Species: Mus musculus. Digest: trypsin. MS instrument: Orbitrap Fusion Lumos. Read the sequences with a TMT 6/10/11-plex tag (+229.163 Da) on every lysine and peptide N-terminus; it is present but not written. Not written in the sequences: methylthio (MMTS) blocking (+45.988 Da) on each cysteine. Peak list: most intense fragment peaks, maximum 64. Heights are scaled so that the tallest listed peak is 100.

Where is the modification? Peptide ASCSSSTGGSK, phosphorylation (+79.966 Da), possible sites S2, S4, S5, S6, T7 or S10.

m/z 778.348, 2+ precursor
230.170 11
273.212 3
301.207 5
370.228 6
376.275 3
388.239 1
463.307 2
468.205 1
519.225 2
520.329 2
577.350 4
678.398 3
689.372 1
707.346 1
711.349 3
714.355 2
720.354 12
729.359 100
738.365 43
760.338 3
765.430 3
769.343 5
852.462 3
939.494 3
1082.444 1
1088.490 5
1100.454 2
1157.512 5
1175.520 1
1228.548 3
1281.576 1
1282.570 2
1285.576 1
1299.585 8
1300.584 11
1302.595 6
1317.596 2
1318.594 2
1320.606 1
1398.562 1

Take b2 at 468.205, y8 at 939.494 and y9 at 1088.490: this evidence fits S2 and not S4. There is a fit between y7 at 852.462, y8 at 939.494 and y9 at 1088.490 and S2, and none between y7 at 852.462, y8 at 939.494 and y9 at 1088.490 and S5. For y7 at 852.462, y8 at 939.494 and y9 at 1088.490, S2 gives a match and placement on S6 gives none. The modification is on S2: AS[Phospho]CSSSTGGSK.

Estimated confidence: 0.99
Peak identities:
- 230.170: whole tag
- 273.212: a1
- 301.207: b1
- 370.228: b2-H3PO4
- 376.275: y1
- 463.307: y2
- 468.205: b2
- 519.225: b3-H3PO4
- 520.329: y3
- 577.350: y4
- 678.398: y5
- 729.359: parent-H3PO4²⁺
- 765.430: y6
- 769.343: parent-H2O²⁺
- 852.462: y7
- 939.494: y8
- 1082.444: b10-H3PO4
- 1088.490: y9
- 1157.512: y10-H3PO4